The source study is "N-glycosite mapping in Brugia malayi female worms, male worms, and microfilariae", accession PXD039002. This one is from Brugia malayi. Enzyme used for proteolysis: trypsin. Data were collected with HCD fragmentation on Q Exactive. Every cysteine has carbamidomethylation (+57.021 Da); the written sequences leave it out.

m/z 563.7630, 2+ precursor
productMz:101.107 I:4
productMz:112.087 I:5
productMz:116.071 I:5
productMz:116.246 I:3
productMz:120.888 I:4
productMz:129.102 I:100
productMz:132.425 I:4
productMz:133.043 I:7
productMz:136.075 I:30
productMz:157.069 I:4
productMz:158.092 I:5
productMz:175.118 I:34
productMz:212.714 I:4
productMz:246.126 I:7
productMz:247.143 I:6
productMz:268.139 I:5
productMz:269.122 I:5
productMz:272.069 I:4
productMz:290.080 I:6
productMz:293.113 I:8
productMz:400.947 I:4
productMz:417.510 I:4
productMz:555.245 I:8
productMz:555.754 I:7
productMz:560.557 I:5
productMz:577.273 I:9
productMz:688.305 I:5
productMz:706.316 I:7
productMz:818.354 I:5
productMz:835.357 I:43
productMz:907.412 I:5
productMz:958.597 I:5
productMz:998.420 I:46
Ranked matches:
- KYEECIER (very high)
Modifications: only the fixed ones
Error: -0.9 ppm
Protein: Major antigen (Bma-lfi-1.2, A0A4E9EQ38)
Residues: 481-488
Observed mass: 1125.511 Da
Stretches of unproven order: C5-E7
Peak labels:
productMz:101.107 I:4 annotation:a1
productMz:112.087 I:5 annotation:immonium R-NH3
productMz:116.071 I:5 annotation:?
productMz:116.246 I:3 annotation:?
productMz:120.888 I:4 annotation:?
productMz:129.102 I:100 annotation:?
productMz:132.425 I:4 annotation:?
productMz:133.043 I:7 annotation:immonium C(cam)
productMz:136.075 I:30 annotation:immonium Y
productMz:157.069 I:4 annotation:?
productMz:158.092 I:5 annotation:y1-NH3
productMz:175.118 I:34 annotation:y1
productMz:212.714 I:4 annotation:?
productMz:246.126 I:7 annotation:?
productMz:247.143 I:6 annotation:?
productMz:268.139 I:5 annotation:?
productMz:269.122 I:5 annotation:?
productMz:272.069 I:4 annotation:internal EC-H2O
productMz:290.080 I:6 annotation:internal EC
productMz:293.113 I:8 annotation:internal YE
productMz:400.947 I:4 annotation:?
productMz:417.510 I:4 annotation:?
productMz:555.245 I:8 annotation:precursor-NH3^2+
productMz:555.754 I:7 annotation:?
productMz:560.557 I:5 annotation:?
productMz:577.273 I:9 annotation:y4
productMz:688.305 I:5 annotation:y5-H2O
productMz:706.316 I:7 annotation:y5
productMz:818.354 I:5 annotation:?
productMz:835.357 I:43 annotation:y6
productMz:907.412 I:5 annotation:?
productMz:958.597 I:5 annotation:?
productMz:998.420 I:46 annotation:y7